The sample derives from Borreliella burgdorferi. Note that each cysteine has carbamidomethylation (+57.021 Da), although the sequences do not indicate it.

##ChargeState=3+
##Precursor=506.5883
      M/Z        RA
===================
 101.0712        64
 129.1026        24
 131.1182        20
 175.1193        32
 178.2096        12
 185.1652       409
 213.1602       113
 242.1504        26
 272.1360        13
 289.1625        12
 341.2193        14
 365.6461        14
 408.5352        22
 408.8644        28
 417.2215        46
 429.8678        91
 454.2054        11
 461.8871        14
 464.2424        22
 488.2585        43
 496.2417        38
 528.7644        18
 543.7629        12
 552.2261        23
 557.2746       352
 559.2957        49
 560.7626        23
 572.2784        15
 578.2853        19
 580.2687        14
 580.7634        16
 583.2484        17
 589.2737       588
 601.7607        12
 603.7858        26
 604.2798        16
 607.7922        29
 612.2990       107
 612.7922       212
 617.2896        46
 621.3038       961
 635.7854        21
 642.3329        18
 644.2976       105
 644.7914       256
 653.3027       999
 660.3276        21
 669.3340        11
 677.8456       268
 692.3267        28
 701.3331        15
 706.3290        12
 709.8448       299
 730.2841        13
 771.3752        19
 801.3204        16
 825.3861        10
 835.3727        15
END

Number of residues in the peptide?
13 amino acid residues.

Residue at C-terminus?
R, arginine.

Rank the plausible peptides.
VLQGEREM[Oxidation]AAQNR
Confidence: very strong

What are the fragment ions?
y_11++ 653.30, y_11-CH4SO++ 621.30, y_10++ 589.27, a_2 185.17, y_10-CH4SO++ 557.27, y_12++ 709.84, y_12-CH4SO++ 677.85, y_11-NH3++ 644.79, b_2 213.16, y_11-H2O++ 644.30, Imm-Q 101.07, y_5 559.30, y_3 417.22, y_4 488.26, y_8++ 496.24, y_1 175.12, internal-LQ 242.15, y_9++ 560.76, y_8-CH4SO++ 464.24, y_7-CH4SO 771.38, y_9-CH4SO++ 528.76, y_6-CH4SO 642.33, y_10-NH3++ 580.76, y_12-NH3++ 701.33, y_7 835.37, b_3 341.22, y_10-H2O++ 580.27, y_2-NH3 272.14, y_2 289.16, y_6 706.33

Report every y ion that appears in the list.
y1, y2, y3, y4, y5, y6, y7, y8, y9, y10, y11 and y12.

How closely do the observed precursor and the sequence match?
The m/z calculates to 506.5878, so the error is +1.0 ppm.

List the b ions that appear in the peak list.
b2 and b3.

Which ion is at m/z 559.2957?
Assignment for m/z 559.2957: y_5, i.e. the last 5 residues (AAQNR), charge 1+.